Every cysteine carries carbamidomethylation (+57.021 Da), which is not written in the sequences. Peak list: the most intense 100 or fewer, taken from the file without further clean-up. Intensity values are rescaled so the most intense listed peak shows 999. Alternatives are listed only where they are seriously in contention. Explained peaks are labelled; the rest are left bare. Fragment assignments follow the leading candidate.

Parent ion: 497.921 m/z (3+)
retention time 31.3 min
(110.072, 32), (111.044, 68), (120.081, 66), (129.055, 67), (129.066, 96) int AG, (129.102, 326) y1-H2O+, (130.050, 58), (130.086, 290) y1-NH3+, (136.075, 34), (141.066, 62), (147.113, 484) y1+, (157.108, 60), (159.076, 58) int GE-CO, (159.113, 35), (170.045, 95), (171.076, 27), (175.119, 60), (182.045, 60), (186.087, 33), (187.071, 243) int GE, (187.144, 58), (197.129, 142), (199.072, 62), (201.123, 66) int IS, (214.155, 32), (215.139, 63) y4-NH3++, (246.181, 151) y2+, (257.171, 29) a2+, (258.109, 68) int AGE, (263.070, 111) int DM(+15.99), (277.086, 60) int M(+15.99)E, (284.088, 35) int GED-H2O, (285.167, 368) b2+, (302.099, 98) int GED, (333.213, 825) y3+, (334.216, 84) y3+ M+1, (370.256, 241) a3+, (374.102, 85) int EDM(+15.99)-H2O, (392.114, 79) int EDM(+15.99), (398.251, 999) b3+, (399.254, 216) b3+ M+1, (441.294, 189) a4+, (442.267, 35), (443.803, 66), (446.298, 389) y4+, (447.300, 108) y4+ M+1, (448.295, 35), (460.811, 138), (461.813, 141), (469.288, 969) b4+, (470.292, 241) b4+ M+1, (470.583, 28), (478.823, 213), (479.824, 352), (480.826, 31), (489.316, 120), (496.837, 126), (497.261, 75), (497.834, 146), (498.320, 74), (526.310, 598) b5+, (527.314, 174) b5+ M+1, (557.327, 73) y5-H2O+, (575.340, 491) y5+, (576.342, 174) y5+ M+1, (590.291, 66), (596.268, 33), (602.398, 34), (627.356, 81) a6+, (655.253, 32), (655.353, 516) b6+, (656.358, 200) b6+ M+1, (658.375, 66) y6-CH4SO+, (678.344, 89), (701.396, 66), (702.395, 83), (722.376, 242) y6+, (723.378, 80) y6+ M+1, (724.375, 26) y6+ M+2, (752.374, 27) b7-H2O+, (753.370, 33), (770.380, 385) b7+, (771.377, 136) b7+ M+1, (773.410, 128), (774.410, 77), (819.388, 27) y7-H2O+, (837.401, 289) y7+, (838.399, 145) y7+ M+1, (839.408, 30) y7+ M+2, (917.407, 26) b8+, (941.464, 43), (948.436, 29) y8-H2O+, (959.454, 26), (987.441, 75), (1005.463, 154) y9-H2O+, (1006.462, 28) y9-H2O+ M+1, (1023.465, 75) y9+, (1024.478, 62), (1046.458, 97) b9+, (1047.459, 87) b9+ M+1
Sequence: RQLAGEDM(+15.99)EISVK
Est. probability: 99%
Competing matches: none in contention
Matched intensity: 76%; Cleavages seen: 11 of 12; Source protein: Calpain-1 catalytic subunit (CAPN1, P07384); Neutral mass: 1490.741 Da; Order taken from the database: R1-Q2

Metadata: The sample was sourced from Homo sapiens. Fragmentation type: HCD.